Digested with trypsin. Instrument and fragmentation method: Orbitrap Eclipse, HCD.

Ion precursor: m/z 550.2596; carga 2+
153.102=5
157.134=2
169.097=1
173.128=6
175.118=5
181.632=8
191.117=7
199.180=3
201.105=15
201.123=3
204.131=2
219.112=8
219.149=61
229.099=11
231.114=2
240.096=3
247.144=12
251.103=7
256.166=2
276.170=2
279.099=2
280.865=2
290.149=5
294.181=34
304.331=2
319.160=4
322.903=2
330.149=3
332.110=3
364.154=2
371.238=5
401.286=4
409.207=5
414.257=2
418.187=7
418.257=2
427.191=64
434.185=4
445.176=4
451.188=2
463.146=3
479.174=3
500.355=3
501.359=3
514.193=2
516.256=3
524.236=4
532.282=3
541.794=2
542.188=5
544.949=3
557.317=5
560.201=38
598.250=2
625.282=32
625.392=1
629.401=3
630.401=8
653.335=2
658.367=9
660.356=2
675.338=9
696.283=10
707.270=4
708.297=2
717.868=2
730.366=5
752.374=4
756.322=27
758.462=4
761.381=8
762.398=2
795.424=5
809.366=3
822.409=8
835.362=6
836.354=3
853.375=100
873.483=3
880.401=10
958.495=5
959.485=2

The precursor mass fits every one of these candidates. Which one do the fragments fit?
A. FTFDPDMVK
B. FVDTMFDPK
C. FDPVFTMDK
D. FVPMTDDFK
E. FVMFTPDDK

Answer: D (FVPMTDDFK).

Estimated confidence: near certain
Peak assignments: 294.18 y2, 409.21 y3, 524.24 y4, 625.28 y5, 756.32 y6, 853.38 y7, 427.19 y7++, 247.14 b2, 276.17 y2-H2O, 835.36 y7-H2O, 836.35 y7-NH3, 418.19 y7-H2O++, 219.15 a2, 201.11 int. PM-CO, 229.10 int. PM, 330.15 int. PMT, 332.11 int. TDD, 445.18 int. PMTD, 463.15 int. MTDD, 479.17 int. TDDF, 560.20 int. PMTDD, 707.27 int. PMTDDF
Likely co-fragmented peptide: KSDFTLYHTWPVR (3+), giving 175.12 y1, 371.24 y3, 557.32 y4, 658.37 y5, 795.42 y6, 958.50 y7